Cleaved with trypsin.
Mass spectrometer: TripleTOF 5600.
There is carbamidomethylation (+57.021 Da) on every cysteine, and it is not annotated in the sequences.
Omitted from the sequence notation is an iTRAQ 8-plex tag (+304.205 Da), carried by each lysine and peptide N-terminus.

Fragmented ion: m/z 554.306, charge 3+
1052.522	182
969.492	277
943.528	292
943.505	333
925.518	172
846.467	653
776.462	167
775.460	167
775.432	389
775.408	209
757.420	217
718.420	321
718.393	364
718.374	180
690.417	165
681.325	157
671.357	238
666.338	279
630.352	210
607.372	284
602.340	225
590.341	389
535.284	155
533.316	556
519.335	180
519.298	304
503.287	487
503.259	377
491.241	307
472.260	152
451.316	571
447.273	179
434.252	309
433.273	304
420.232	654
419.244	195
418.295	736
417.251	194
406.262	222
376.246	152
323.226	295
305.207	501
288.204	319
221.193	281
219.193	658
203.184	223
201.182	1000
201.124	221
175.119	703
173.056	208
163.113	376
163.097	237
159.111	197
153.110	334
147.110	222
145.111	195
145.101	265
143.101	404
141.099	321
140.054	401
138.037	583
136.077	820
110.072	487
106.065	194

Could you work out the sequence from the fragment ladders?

The precursor at m/z 554.306 with charge 3+ has a neutral mass of 1659.896 Da.

Reading the y ions from the C-terminus, with water plus a proton (19.018) as the start:
y1 175.119: +156.101 = R
y3 417.251: +242.132 = maybe E + L/I; order not shown
y 718.420: +301.169 = a stretch that the mass alone does not identify
y 775.432: +57.012 = G
y 846.467: +71.035 = A
y 943.528: +97.061 = P
The whole peptide (MH+) lies 717.38 above the last y ion, matching a stretch that the mass alone does not identify

b ladder, starting at 1.007 for a proton, read from the N-terminus:
b1 418.295: +417.288 = L/I with the terminal +304.21
b2 533.316: +115.021 = D
b3 590.341: +57.025 = G
b4 718.393: +128.052 = Q
b 943.505: +225.112 = maybe P + Q; order not shown

What the steps support is LDGQPAG[301.169 Da][242.132 Da]R; they leave the rest open. L is written for L/I.

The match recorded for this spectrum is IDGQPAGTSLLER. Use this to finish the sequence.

301.169 = TSL (calculated 301.164)
242.132 = LE (calculated 242.127)
Calculated mass 1659.910 Da; observed 1659.896 Da.

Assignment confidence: very strong, 99%
Identified fragments: y1 175.119 | y3 417.251 | y6 718.420 | y7 775.432 | y8 846.467 | y9 943.528 | y9^2 472.260 | b1 418.295 | b2 533.316 | b3 590.341 | b4 718.393 | b7 943.505 | y7-18 757.420 | b7-18 925.518 | a4 690.417 | intact tag 305.207